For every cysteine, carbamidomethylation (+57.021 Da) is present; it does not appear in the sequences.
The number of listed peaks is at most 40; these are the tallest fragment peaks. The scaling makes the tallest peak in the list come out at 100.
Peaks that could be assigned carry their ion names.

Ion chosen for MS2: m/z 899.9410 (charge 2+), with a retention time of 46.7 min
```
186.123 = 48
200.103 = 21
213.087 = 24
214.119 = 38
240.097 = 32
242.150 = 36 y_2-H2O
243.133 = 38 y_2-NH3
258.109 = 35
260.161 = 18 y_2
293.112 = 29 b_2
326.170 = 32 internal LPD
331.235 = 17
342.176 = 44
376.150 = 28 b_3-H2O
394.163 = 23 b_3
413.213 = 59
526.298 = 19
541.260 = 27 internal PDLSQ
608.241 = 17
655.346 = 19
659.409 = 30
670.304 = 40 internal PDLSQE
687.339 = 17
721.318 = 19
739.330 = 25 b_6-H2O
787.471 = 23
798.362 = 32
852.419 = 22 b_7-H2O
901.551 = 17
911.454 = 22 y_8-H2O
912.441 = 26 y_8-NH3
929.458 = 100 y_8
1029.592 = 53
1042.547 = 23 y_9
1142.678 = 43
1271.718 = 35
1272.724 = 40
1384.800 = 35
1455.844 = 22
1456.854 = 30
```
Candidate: YETLSYLPDLSQEQL
Confidence in the match: good, 90%
Modifications: none | Calculated monoisotopic mass: 1797.8673 Da | Error: +0.1 ppm | Bonds covered: 5 of 14 | Neutral mass: 1797.867 Da | Cleavage: one end was not made by the enzyme

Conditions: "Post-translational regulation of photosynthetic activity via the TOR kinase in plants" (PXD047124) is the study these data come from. This one is from Nicotiana benthamiana. Experimental condition: material: leaf; treatment: biotin labelling; time: 2 h; extract: streptavidin enrichment of biotinylated proteins. Proteolytic enzyme: trypsin. Instrument and fragmentation method: Q Exactive, HCD.